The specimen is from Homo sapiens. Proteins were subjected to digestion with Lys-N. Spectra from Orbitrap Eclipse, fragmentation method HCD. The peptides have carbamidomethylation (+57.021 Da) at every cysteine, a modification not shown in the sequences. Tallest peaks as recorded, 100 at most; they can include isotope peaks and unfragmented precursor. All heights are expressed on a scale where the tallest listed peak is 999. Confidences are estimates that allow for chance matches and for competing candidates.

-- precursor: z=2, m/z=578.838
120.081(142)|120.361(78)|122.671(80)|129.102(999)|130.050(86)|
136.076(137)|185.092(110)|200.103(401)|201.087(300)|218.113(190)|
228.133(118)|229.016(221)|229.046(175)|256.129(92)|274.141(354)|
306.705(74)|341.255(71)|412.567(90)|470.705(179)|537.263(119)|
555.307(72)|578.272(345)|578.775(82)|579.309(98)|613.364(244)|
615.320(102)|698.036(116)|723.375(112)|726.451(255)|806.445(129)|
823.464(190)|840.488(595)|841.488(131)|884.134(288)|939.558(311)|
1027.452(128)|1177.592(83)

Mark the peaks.
218.113 [y2], 341.255 [b3], 613.364 [b6], 726.451 [b7], 840.488 [b8], 939.558 [b9], 200.103 [y2-H2O], 201.087 [y2-NH3], 823.464 [b8-NH3], 841.488 [b8 isotope]

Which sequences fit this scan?
KVLTGNLNVQA
Certainty: 99%